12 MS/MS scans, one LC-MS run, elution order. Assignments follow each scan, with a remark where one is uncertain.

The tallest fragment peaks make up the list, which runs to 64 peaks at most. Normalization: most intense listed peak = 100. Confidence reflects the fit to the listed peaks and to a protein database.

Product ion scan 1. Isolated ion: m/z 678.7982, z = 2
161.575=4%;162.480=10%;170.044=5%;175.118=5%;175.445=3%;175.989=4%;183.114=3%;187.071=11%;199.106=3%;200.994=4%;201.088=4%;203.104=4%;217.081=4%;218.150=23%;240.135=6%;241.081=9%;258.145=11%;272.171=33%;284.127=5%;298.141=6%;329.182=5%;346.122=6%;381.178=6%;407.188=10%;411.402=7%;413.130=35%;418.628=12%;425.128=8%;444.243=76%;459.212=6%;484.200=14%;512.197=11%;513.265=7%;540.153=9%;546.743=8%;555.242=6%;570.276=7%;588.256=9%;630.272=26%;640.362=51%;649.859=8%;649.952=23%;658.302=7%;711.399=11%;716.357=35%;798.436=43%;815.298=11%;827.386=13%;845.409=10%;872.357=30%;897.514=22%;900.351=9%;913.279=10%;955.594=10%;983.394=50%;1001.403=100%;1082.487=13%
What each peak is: 716.357 [y7] | 413.130 [b4] | 484.200 [a5] | 827.386 [y8-H2O] | 187.071 [y2-NH3] | 512.197 [b5] | 845.409 [y8] | 241.081 [b2] | 588.256 [y6]
Proposed sequence: (pyro)-QEGDVEKPTDAGQ (90%)

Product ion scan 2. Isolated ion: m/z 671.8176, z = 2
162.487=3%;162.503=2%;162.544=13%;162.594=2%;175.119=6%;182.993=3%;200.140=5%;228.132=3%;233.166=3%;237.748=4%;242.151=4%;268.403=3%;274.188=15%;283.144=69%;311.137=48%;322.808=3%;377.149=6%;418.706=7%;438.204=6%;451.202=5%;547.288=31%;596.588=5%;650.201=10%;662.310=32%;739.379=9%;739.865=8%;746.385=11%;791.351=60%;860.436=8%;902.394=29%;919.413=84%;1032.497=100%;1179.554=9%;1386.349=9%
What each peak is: 1032.497 [y9] | 919.413 [y8] | 283.144 [a2] | 791.351 [y7] | 311.137 [b2] | 662.310 [y6] | 547.288 [y5] | 902.394 [y8-NH3] | 274.188 [y2] | 1179.554 [y10] | 175.119 [y1] | 451.202 [y8-H2O++] | 242.151 [int. LQ]
Proposed sequence: YFLQEDSGEVR (50%) or YFIQEDSGEVR (50%)
The sequence fits with Ile and with Leu.

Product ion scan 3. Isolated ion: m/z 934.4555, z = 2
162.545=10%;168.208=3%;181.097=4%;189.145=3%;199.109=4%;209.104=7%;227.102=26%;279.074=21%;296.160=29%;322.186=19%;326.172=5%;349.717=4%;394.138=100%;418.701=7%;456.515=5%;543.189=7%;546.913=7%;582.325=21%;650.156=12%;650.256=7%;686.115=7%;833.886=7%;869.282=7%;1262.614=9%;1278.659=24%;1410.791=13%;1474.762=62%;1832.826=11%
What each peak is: 394.138 [y3] | 1474.762 [b15] | 296.160 [y3-H3PO4] | 227.102 [int. PE] | 1278.659 [b13] | 582.325 [b6] | 279.074 [y2-H2O] | 326.172 [int. PEV] | 199.109 [y2-H3PO4]
Proposed sequence: GAKPEVPVM(ox)PQGAPVPT(ph)P (60%)

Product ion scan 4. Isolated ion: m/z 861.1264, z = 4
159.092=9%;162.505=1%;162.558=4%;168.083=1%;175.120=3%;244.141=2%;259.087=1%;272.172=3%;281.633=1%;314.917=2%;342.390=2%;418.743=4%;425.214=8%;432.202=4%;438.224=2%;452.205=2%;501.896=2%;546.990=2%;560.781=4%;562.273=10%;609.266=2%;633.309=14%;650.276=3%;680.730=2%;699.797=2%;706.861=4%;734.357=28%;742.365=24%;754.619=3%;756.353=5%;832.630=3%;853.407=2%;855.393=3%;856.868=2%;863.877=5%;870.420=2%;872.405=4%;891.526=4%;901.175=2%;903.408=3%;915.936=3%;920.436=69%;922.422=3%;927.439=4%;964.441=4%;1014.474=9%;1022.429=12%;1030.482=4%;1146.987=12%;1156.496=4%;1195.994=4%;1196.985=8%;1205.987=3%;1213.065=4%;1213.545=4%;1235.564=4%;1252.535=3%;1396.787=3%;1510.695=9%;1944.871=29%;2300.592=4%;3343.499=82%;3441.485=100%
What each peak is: 3441.485 [p] | 920.436 [y7] | 734.357 [y6] | 633.309 [y5] | 1022.429 [b18++] | 562.273 [y4] | 1510.695 [b13] | 159.092 [imm. W] | 425.214 [y3] | 706.861 [b13-H3PO4++] | 1195.994 [b21-H2O++] | 560.781 [y9++] | 872.405 [b16-H3PO4++] | 1252.535 [b22-H2O++] | 175.120 [y1] | 903.408 [y7-NH3] | 856.868 [p-NH3++++] | 452.205 [y7-NH3++] | 244.141 [b2]
Proposed sequence: RSS(ph)ISRPETTSDLSEDSDYDSIWTAHSYR (30%) or RSSISRPETTS(ph)DLSEDSDYDSIWTAHSYR (25%) or RSSIS(ph)RPETTSDLSEDSDYDSIWTAHSYR (20%) or RSSISRPET(ph)TSDLSEDSDYDSIWTAHSYR (10%)
Same sequence; the site is what is uncertain.

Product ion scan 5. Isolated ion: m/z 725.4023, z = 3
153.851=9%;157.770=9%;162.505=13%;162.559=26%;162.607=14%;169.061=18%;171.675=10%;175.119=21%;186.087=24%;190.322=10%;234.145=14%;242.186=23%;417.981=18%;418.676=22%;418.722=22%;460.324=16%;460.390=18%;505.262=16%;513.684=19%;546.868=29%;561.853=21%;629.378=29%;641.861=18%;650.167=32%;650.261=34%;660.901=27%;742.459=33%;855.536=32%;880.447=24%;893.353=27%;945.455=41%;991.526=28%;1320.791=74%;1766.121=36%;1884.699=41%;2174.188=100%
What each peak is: 2174.188 [p] | 1320.791 [y12] | 742.459 [y6] | 855.536 [y7] | 629.378 [y5] | 991.526 [b19-H2O++] | 660.901 [y12++] | 242.186 [b2] | 175.119 [y1] | 561.853 [y10++]
Proposed sequence: LKS(ph)GSTSLPTPVALITKPQR (40%) or LKSGS(ph)TSLPTPVALITKPQR (25%) or LKSGST(ph)SLPTPVALITKPQR (15%) or LKSGSTS(ph)LPTPVALITKPQR (10%)
Same sequence; the site is what is uncertain.

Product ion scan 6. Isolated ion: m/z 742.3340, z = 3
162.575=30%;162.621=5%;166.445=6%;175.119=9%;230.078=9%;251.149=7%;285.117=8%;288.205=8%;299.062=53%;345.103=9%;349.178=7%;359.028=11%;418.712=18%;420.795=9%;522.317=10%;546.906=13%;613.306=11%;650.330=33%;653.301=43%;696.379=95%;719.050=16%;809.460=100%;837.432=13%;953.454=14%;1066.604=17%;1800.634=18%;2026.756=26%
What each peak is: 809.460 [y7] | 696.379 [y6] | 1066.604 [y10] | 522.317 [y4] | 175.119 [y1] | 288.205 [y2] | 285.117 [b4-H3PO4] | 251.149 [int. HI]
Proposed sequence: SS(ph)AGSLDSNMEGSIISSPHIR (35%) or S(ph)SAGSLDSNMEGSIISSPHIR (30%) or SSAGS(ph)LDSNMEGSIISSPHIR (15%) or SSAGSLDS(ph)NMEGSIISSPHIR (10%)
Same sequence; the site is what is uncertain.

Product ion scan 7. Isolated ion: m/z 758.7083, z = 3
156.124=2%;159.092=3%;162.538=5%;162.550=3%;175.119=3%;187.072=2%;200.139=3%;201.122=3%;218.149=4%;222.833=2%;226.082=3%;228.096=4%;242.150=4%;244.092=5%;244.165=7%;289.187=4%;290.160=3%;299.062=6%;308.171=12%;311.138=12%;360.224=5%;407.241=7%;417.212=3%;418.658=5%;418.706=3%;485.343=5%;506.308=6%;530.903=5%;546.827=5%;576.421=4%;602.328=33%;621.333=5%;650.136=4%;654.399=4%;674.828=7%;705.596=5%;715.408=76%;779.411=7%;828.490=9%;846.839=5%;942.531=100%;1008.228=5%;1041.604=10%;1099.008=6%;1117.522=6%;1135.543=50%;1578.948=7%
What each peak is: 942.531 [y9] | 715.408 [y7] | 1135.543 [b12-H3PO4] | 602.328 [y6] | 308.171 [b3] | 1041.604 [y10] | 828.490 [y8] | 674.828 [b14-H3PO4++] | 407.241 [b4] | 779.411 [b8] | 506.308 [b5] | 360.224 [y4] | 621.333 [b6] | 218.149 [y2] | 289.187 [y3] | 200.139 [y2-H2O] | 290.160 [b3-H2O] | 201.122 [y2-NH3]
Proposed sequence: GIHVVDGTTGS(ph)EVNLLNQAAAK (55%) or GIHVVDGTT(ph)GSEVNLLNQAAAK (35%) or GIHVVDGT(ph)TGSEVNLLNQAAAK (5%)
Same sequence; the site is what is uncertain.

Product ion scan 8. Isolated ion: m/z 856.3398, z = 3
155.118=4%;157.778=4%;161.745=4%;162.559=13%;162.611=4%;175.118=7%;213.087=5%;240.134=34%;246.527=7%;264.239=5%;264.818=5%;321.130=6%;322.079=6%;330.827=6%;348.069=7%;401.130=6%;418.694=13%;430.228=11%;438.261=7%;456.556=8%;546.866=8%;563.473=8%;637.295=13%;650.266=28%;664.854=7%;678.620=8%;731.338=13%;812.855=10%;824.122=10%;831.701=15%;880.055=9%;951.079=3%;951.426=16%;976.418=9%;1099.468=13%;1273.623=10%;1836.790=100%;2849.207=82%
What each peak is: 1836.790 [y16] | 240.134 [b3-H3PO4] | 731.338 [y13++] | 637.295 [y11++] | 812.855 [y14++] | 976.418 [y17++] | 175.118 [y1]
Proposed sequence: S(ph)LGYDDPDYGMGPPMHYSTMPR (80%) or SLGY(ph)DDPDYGMGPPMHYSTMPR (5%)
Same sequence; the site is what is uncertain.

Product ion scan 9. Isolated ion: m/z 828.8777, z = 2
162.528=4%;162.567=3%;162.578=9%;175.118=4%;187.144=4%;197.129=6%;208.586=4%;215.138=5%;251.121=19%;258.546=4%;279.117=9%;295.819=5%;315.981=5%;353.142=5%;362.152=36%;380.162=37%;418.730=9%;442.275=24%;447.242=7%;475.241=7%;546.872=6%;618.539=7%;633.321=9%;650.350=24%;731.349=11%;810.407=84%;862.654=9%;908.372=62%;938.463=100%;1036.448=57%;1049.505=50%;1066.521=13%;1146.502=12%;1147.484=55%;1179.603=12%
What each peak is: 938.463 [y10-H3PO4] | 810.407 [y8-H3PO4] | 908.372 [y8] | 1036.448 [y10] | 1147.484 [y11-NH3] | 380.162 [b3] | 362.152 [b3-H2O] | 442.275 [y4] | 251.121 [a2] | 1066.521 [y11-H3PO4] | 1146.502 [y11-H2O] | 1179.603 [y12-H3PO4] | 731.349 [b7-H2O] | 279.117 [b2] | 475.241 [b4-H2O] | 197.129 [int. TI-H2O] | 215.138 [int. TI] | 187.144 [int. TI-CO] | 175.118 [y1]
Proposed sequence: MFTIQGAPSDS(ph)GPLR (65%) or MFTIQGAPS(ph)DSGPLR (30%)
Same sequence; the site is what is uncertain.

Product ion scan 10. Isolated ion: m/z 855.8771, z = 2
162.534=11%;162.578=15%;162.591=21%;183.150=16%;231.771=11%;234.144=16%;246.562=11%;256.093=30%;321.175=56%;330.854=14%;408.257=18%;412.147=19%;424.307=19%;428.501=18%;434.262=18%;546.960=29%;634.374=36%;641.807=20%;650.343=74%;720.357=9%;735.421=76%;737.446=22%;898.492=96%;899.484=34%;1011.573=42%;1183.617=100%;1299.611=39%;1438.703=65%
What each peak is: 1183.617 [y11] | 898.492 [y8] | 735.421 [y7] | 1438.703 [y14-H3PO4] | 321.175 [y3] | 1011.573 [y9] | 634.374 [y6] | 434.262 [y4] | 234.144 [y2]
Proposed sequence: SSS(ph)GEGDLYTSLLSSK (55%) or SS(ph)SGEGDLYTSLLSSK (25%) or S(ph)SSGEGDLYTSLLSSK (20%)
Same sequence; the site is what is uncertain.

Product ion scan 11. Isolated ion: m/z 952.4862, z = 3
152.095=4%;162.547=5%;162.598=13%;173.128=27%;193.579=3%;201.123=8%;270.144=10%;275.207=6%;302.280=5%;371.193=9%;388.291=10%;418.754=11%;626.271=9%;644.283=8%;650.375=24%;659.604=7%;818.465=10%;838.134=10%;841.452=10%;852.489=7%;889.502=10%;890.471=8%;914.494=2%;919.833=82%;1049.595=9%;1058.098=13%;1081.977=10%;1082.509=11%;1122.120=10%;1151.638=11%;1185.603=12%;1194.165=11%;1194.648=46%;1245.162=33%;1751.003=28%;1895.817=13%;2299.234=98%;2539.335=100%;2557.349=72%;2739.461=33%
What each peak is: 919.833 [p-H3PO4+++] | 2557.349 [y24-H3PO4] | 1751.003 [y16] | 173.128 [a2] | 1185.603 [b23-H3PO4++] | 1194.165 [y22++] | 818.465 [y7] | 889.502 [y8] | 1122.120 [y20++] | 388.291 [y3] | 270.144 [b3-H3PO4] | 371.193 [b4-H3PO4] | 201.123 [b2] | 644.283 [b7-H3PO4] | 275.207 [y2]
Proposed sequence: SLS(ph)TSGESLYHVLGVDKLATVDDIKK (40%) or SLST(ph)SGESLYHVLGVDKLATVDDIKK (25%) or SLSTS(ph)GESLYHVLGVDKLATVDDIKK (15%)
Same sequence; the site is what is uncertain.

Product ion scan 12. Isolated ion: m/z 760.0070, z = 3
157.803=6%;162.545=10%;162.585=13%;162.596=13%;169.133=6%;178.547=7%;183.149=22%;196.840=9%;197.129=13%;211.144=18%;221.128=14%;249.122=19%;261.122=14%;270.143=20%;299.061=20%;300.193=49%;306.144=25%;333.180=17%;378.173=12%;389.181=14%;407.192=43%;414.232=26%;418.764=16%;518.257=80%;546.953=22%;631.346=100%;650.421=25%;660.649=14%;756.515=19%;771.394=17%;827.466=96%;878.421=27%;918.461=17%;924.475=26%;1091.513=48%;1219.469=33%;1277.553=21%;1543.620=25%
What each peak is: 631.346 [y6] | 827.466 [y8] | 518.257 [y5] | 1091.513 [y10] | 407.192 [b4] | 414.232 [y8++] | 306.144 [b3] | 270.143 [int. TPA] | 249.122 [int. FT] | 333.180 [y3] | 771.394 [b8-H2O] | 389.181 [b4-H2O] | 221.128 [int. FT-CO] | 197.129 [int. PV] | 169.133 [int. PV-CO]
Proposed sequence: SAFTPATLSGSS(ph)PS(ph)PVLGQGEK (50%) or SAFTPAT(ph)LSGSSPS(ph)PVLGQGEK (15%) or SAFTPATLS(ph)GSSPS(ph)PVLGQGEK (10%) or SAFTPATLSGS(ph)SPS(ph)PVLGQGEK (10%)
Same sequence; the site is what is uncertain.

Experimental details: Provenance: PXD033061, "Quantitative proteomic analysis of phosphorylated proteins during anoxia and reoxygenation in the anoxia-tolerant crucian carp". The biological material was derived from Carassius carassius. Conditions of this sample: material: brain; extract: phosphopeptides (TiO2 enrichment). Protease for the digest: trypsin. Spectra were acquired on Q Exactive.